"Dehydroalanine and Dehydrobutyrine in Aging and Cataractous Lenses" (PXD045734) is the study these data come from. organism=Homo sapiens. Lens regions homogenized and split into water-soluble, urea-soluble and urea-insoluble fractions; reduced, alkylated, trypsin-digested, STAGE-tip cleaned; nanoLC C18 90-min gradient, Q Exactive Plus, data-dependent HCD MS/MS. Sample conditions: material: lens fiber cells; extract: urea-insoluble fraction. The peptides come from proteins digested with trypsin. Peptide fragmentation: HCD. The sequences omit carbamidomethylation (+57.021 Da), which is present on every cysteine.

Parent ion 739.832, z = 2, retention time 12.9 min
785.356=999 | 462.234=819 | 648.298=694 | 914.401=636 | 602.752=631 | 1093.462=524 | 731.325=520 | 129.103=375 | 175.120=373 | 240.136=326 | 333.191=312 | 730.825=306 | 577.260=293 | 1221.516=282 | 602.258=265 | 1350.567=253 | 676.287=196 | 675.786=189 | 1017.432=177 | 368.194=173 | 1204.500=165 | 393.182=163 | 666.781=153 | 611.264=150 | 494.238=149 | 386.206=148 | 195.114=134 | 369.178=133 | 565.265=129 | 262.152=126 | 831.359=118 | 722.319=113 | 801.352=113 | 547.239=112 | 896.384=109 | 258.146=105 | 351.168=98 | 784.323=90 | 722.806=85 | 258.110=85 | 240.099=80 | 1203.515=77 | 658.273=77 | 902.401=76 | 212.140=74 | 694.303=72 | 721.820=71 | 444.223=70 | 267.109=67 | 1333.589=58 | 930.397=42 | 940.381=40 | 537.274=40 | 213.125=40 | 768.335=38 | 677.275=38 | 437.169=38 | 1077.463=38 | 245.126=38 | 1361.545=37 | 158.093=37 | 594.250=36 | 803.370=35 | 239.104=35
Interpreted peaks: none
Top candidate: no peptide assigned
Neutral mass: 1477.649 Da